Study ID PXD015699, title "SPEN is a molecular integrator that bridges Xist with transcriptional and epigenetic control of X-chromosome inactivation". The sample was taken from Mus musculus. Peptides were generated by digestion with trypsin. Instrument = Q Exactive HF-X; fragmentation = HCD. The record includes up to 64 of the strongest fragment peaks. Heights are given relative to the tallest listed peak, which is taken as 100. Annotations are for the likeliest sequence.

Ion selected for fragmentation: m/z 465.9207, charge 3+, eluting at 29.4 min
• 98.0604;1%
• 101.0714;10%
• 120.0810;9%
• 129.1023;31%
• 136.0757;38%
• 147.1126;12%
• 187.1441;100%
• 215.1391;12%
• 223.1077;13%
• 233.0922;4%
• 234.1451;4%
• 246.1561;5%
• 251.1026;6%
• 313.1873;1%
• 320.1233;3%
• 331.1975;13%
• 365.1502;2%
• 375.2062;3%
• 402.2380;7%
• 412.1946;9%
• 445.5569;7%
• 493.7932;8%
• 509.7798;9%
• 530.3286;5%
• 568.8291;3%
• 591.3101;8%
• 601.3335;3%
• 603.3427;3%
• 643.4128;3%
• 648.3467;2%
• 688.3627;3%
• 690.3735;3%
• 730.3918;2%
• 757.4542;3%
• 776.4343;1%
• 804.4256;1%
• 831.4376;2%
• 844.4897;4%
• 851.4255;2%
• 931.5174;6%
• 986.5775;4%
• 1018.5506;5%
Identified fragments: a2 at 187.1441, Imm-Y at 136.0757, y1-H2O at 129.1023, int(YS-CO) at 223.1077, y3 at 331.1975, y1 at 147.1126, b2 at 215.1391, y10++ at 509.7798, y11++ at 591.3101, y4 at 402.2380, y9 at 931.5174, int(YS) at 251.1026, y5 at 530.3286, y10 at 1018.5506, y2 at 234.1451, y8 at 844.4897, int(YS-H2O) at 233.0922, y7 at 757.4542, y6 at 643.4128, y3-H2O at 313.1873
Top candidate: TIYSSSNLKAPSK, firm
Calculated monoisotopic mass: 1394.7405 Da
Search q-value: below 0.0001
Measured neutral mass: 1394.740 Da
Stretches of unproven order: T1-I2